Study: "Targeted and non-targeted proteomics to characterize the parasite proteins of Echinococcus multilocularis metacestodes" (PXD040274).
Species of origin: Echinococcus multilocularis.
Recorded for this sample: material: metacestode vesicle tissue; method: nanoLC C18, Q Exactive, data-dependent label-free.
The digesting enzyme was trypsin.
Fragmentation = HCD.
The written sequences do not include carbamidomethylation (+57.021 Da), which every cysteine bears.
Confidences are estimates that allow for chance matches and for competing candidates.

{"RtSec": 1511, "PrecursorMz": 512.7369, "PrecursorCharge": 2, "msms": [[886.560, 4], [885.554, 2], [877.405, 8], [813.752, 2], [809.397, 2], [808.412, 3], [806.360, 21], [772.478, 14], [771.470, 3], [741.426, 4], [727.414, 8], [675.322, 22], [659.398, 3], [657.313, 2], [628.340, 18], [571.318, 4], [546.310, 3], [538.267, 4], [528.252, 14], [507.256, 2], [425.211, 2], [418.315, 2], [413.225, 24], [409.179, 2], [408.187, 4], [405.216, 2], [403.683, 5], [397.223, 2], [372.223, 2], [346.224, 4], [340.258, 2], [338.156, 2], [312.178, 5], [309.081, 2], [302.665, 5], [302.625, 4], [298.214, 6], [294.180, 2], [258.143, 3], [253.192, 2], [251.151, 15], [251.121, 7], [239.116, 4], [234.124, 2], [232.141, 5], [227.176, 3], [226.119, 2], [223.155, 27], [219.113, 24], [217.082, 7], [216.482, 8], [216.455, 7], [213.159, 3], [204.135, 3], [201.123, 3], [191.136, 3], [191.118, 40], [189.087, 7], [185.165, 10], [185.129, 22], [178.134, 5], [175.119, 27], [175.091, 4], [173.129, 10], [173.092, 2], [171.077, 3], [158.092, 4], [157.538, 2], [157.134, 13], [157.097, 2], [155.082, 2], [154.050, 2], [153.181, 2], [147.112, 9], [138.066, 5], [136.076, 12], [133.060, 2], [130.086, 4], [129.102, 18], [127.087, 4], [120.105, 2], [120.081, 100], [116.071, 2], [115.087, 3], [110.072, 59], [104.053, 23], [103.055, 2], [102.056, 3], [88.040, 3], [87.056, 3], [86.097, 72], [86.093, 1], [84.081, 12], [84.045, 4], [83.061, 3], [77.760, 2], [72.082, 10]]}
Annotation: 175.119: y1 +R | 312.178: y2 +H | 413.225: y3 +T | 528.252: y4 +D | 675.322: y5 +F | 806.360: y6 +M | 403.683: y6++ | 877.405: y7 +A | 219.113: b2 +FA | 158.092: y1-NH3 | 657.313: y5-H2O | 191.118: a2 | 189.087: DT-CO internal | 217.082: DT internal | 239.116: TH internal | 88.040: Imm-D | 104.053: Imm-M | 110.072: Imm-H | 120.081: Imm-F
Candidates, best first:
  FAMFDTHR, 0.99
Monoisotopic mass: 1023.4596 Da | Precursor error: -0.4 ppm | Intensity explained: 46% | Bonds covered: 7 of 7 | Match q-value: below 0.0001 | Organism: Echinococcus multilocularis | Precursor neutral mass: 1023.459 Da | Residues the ladder does not order: none